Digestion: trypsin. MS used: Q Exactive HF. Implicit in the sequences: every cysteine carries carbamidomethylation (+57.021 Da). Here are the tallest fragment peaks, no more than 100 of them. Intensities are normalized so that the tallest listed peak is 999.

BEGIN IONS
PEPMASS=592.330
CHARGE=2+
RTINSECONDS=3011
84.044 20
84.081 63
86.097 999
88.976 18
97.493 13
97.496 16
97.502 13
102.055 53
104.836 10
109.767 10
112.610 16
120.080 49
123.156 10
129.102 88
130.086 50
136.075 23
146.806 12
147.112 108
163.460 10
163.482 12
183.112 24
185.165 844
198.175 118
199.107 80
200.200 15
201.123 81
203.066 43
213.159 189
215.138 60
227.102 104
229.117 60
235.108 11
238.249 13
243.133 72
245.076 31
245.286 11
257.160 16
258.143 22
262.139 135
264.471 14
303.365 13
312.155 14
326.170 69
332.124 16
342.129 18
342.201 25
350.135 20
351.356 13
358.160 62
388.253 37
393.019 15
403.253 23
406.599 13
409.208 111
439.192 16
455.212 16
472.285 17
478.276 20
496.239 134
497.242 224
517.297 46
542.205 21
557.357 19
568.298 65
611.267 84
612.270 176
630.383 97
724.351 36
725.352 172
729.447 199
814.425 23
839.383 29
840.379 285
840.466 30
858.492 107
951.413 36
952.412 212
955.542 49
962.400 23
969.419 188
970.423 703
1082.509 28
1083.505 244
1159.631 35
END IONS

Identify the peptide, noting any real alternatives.
IDPEVLEIQK (99%)

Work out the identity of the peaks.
{"84.044": "immonium E-H2O", "84.081": "immonium K-NH3", "86.097": "immonium L/I", "102.055": "immonium E", "129.102": "y1-H2O", "130.086": "y1-NH3", "147.112": "y1", "201.123": "a2", "229.117": "b2", "257.160": "y2-H2O", "258.143": "y2-NH3", "326.170": "b3", "342.129": "internal DPE", "388.253": "y3", "455.212": "b4", "478.276": "y8++", "517.297": "y4", "568.298": "internal PEVLE", "630.383": "y5", "729.447": "y6", "858.492": "y7", "955.542": "y8"}
Looks chimeric with: VLEDIDSFDK (2+, m/z 590.79): b2 213.159, y2 262.139, b3 342.201, y3 409.208, y4 496.239, y5 611.267, y6 724.351